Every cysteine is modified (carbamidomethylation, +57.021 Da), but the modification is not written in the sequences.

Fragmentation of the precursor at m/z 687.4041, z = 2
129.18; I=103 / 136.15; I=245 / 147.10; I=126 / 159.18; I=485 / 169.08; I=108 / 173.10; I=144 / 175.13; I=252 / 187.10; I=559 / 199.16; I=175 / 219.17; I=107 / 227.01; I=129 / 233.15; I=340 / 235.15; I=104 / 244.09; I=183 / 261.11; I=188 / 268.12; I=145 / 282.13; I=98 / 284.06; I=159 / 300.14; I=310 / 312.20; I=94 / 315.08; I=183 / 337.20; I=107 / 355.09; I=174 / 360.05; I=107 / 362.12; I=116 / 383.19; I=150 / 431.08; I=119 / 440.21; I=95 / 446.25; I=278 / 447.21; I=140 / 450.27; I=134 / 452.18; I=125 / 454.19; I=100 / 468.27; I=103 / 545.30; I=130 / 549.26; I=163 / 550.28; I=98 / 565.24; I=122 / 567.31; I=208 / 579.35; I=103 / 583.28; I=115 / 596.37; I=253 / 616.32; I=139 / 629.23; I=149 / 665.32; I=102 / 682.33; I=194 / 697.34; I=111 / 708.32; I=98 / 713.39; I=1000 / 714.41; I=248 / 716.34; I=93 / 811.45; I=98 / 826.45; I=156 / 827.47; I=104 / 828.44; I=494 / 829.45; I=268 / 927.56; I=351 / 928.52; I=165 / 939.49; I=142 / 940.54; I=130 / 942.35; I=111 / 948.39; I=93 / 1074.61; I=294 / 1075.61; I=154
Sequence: SVIFVDPAVSLVK 99%
PTMs: none
Elemental formula: C65H108N14O18
Theoretical neutral mass: 1372.7966 Da
Precursor error: -2.1 ppm
Explained intensity: 43%
Backbone bonds with an ion: 9 of 12
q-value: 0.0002
Taxon: Trichodesmium erythraeum
Neutral mass: 1372.794 Da
Residues whose order the peaks leave open: S1-V2, S10-V12
Explained peaks:
| m/z | ion |
|---|---|
| 147.10 | y1 |
| 446.25 | y4 |
| 545.30 | y5 |
| 616.32 | y6 |
| 713.39 | y7 |
| 828.44 | y8 |
| 927.56 | y9 |
| 1074.61 | y10 |
| 187.10 | b2 |
| 300.14 | b3 |
| 447.21 | b4 |
| 129.18 | y1-H2O |
| 169.08 | b2-H2O |
| 282.13 | b3-H2O |
| 159.18 | a2 |
| 811.45 | b8-H2O or y8-NH3 |
| 714.41 | y7 M+1 |
| 1075.61 | y10 M+1 |

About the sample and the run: The sample material stems from Trichodesmium erythraeum IMS101. Sample details: strain: IMS101. The digesting enzyme was trypsin. The experiment used Orbitrap Fusion as its mass spectrometer. Fragment m/z values are accurate only to about 0.5.